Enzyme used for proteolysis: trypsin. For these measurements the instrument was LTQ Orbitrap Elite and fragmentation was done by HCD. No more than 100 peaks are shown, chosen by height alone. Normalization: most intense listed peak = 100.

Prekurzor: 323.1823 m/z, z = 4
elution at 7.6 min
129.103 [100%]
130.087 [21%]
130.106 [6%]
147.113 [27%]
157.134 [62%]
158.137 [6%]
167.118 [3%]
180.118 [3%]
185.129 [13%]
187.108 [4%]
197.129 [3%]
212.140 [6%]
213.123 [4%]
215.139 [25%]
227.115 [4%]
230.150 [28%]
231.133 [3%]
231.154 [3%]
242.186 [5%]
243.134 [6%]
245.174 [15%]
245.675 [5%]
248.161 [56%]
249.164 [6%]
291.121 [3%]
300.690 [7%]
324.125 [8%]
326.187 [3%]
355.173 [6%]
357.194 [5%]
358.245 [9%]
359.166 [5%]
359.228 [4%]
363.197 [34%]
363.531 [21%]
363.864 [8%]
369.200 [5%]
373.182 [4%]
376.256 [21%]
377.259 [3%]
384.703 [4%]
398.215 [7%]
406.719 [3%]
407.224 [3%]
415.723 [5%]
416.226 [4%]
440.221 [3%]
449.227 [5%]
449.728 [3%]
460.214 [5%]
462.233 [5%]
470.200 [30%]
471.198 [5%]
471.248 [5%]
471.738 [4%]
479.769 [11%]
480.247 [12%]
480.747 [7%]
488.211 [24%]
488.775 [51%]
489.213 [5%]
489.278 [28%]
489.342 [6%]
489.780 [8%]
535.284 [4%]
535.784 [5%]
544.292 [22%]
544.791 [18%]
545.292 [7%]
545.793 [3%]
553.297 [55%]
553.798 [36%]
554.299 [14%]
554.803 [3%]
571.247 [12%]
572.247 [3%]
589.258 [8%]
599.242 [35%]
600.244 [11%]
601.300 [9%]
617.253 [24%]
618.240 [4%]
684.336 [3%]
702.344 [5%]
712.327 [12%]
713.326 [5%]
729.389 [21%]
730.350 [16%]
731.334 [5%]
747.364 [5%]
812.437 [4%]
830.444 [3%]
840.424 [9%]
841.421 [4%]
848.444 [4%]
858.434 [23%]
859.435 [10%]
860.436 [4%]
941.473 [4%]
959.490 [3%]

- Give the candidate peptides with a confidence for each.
  - ALESRDELKTK	very strong

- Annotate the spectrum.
  - 129.10: y1-H2O+
- 130.09: y1-NH3+
- 130.11: y1-H2O+ iso1
- 147.11: y1+
- 157.13: a2+
- 158.14: a2+ iso1
- 167.12: b2-H2O+
- 180.12: y3-NH3++
- 185.13: b2+
- 215.14: internal-LE-CO
- 230.15: y2-H2O+
- 231.13: y2-NH3+
- 231.15: y2-H2O+ iso1
- 242.19: internal-LK
- 243.13: internal-LE
- 245.17: y4++
- 245.68: y4++ iso1
- 248.16: y2+
- 249.16: y2+ iso1
- 300.69: y5-H2O++
- 326.19: y8+++
- 355.17: internal-ESR-H2O
- 358.25: y3-H2O+
- 359.17: internal-SRD
- 359.23: y3-NH3+
- 369.20: y9+++
- 373.18: internal-ESR
- 376.26: y3+
- 377.26: y3+ iso1
- 479.77: y8-H2O++
- 488.21: internal-ESRD
- 488.78: y8++
- 489.21: internal-ESRD iso1
- 489.28: y8++ iso1
- 489.34: y4+
- 489.78: y8++ iso2
- 544.29: y9-H2O++
- 544.79: y9-H2O++ iso1
- 545.29: y9-H2O++ iso2
- 545.79: y9-H2O++ iso3
- 553.30: y9++
- 553.80: y9++ iso1
- 554.30: y9++ iso2
- 554.80: y9++ iso3

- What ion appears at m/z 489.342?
  Peak at m/z 489.342, assigned y4+: the last 4 residues (LKTK), charge 1+.

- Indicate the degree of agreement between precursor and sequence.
  Theoretical m/z = 323.1819, thus error = +1.1 ppm.

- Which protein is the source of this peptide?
  Nonsense-mediated mRNA decay factor SMG7 (Smg7, Q5RJH6), residues 233 to 243.

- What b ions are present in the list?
  b2.